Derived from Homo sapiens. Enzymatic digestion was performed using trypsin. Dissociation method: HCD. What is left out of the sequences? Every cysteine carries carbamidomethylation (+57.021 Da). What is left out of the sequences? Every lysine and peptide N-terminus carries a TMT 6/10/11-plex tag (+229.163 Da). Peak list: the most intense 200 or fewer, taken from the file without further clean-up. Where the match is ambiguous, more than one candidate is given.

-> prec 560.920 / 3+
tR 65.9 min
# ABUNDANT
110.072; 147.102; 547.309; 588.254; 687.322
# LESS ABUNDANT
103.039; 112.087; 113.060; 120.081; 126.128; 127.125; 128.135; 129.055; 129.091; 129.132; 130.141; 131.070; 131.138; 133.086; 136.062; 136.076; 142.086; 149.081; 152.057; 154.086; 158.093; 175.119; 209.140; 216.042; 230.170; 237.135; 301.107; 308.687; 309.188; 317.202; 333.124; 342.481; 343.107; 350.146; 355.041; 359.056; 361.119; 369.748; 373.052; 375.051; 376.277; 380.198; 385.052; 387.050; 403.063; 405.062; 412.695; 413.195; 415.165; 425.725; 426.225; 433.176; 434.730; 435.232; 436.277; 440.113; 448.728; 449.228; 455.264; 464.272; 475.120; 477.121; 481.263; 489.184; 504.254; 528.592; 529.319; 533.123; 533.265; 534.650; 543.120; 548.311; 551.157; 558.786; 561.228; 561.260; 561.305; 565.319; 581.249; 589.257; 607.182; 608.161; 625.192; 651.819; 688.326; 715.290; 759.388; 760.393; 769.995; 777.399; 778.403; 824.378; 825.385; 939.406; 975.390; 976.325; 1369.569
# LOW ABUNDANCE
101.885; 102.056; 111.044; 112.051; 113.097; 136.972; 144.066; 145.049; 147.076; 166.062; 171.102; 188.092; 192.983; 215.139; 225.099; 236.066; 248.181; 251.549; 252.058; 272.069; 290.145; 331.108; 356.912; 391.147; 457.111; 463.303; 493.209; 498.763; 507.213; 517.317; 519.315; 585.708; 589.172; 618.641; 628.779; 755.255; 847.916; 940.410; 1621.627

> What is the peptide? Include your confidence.
SFT(ph)PDHVVY(ph)AR - firm, 99%

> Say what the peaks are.
* 110.072 = immonium H
* 588.254 = y4+
* 547.309 = b3-H3PO4+
* 687.322 = y5+
* 759.388 = b5-H3PO4+
* 589.257 = y4+ 13C
* 230.170 = cleaved tag
* 688.326 = y5+ 13C
* 130.141 = reporter ion
* 126.128 = reporter ion
* 760.393 = b5-H3PO4+ 13C
* 131.138 = reporter ion
* 175.119 = y1+
* 127.125 = reporter ion
* 128.135 = reporter ion
* 448.728 = b6-H3PO4++
* 548.311 = b3-H3PO4+ 13C
* 129.132 = reporter ion
* 216.042 = immonium Y(ph)
* 120.081 = immonium F
* 449.228 = b6-H3PO4++ 13C
* 317.202 = b1+
* 464.272 = b2+
* 436.277 = a2+
* 412.695 = y6++
* 489.184 = y3+
* 824.378 = y6+
* 350.146 = internal PDH
* 413.195 = y6++ 13C
* 825.385 = y6+ 13C
* 136.076 = immonium Y
* 158.093 = y1-NH3+
* 112.087 = immonium R-NH3
* 939.406 = y7+
* 940.410 = y7+ 13C

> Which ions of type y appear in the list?
y1, y3, y4, y5, y6 and y7.

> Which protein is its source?
Caveolae-associated protein 1 (CAVIN1, Q6NZI2), residues 300 to 310.

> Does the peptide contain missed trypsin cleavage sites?
No missed sites.

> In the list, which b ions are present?
b1 and b2.